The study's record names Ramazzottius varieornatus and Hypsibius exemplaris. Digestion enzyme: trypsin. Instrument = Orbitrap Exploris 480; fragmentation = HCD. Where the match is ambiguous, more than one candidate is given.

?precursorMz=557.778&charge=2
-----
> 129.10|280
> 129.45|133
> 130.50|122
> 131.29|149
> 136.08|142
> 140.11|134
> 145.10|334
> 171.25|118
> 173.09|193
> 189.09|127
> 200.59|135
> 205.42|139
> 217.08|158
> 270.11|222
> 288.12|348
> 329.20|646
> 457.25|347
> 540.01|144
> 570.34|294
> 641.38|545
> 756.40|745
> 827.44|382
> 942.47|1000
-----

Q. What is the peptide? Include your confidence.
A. ATDADALQPGR, probability 99%

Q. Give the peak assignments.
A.
a2	145.10
b2	173.09
internal TD	217.08
b3-H2O	270.11
b3	288.12
y3	329.20
y4	457.25
y5	570.34
y6	641.38
y7	756.40
y8	827.44
y9	942.47

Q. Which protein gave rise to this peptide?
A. fructose-bisphosphatase (BV898_03509, A0A1W0X5S0, Hypsibius exemplaris), residues 147 to 157 (not unique: other genes encoding it, 1).

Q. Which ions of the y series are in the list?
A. y3, y4, y5, y6, y7, y8 and y9.

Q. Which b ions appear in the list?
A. b2 and b3.